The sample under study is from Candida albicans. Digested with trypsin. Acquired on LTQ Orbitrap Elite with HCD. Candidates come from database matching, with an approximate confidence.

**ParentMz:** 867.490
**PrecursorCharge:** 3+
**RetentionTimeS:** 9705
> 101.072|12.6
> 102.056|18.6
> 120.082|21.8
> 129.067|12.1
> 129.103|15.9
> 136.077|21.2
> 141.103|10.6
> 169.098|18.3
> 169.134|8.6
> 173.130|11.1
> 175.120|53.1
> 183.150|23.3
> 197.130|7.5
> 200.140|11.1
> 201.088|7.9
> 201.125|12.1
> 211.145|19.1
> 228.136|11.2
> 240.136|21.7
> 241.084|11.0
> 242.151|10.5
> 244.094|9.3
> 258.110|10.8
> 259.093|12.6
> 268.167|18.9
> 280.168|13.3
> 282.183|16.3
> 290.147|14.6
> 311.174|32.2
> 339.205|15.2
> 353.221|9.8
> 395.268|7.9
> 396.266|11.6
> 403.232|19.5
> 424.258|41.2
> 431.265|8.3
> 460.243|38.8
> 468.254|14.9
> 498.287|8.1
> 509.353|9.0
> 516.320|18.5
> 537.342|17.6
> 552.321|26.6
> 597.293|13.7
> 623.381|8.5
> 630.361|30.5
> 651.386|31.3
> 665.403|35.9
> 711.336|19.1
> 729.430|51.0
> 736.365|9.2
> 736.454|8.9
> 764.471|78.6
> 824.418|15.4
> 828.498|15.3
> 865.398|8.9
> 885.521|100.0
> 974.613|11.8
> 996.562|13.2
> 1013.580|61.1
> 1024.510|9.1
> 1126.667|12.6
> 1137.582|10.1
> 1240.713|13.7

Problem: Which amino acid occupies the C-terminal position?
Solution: It is arginine (R).

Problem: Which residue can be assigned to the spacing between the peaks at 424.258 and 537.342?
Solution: A residue mass of 113.084, that of leucine or isoleucine (L/I), matches the observed gap of 113.084.

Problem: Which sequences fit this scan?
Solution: IPAAAIQVPIGAEENLQGVVNIIDR
Confidence: confident

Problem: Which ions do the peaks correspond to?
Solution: 175.120: y1 | 290.147: y2 | 403.232: y3 | 516.320: y4 | 630.361: y5 | 729.430: y6 | 828.498: y7 | 885.521: y8 | 1013.580: y9 | 1126.667: y10 | 1240.713: y11 | 211.145: b2 | 282.183: b3 | 353.221: b4 | 424.258: b5 | 537.342: b6 | 665.403: b7 | 764.471: b8 | 974.613: b10 | 996.562: y9-NH3 | 498.287: y9-H2O 2+ | 183.150: a2 | 129.067: internal-GA | 141.103: internal-PA-CO | 169.098: internal-PA | 169.134: internal-VP-CO | 197.130: internal-VP | 200.140: internal-QV-CO | 201.088: internal-AE | 228.136: internal-QV | 240.136: internal-PAA | 241.084: internal-EE-H2O | 242.151: internal-IQ | 244.094: internal-EN | 258.110: internal-GAE | 259.093: internal-EE | 268.167: internal-PIG | 311.174: internal-PAAA | 339.205: internal-PIGA | 552.321: internal-PAAAIQ | 597.293: internal-PIGAEE | 101.072: imm. Q | 102.056: imm. E

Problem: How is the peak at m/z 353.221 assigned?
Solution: At m/z 353.221 the ion is b4, which denotes the first 4 residues (IPAA), charge 1+.

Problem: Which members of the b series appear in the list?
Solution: b2, b3, b4, b5, b6, b7, b8 and b10.

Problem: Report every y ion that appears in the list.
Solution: y1, y2, y3, y4, y5, y6, y7, y8, y9, y10 and y11.

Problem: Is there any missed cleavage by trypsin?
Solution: It has none.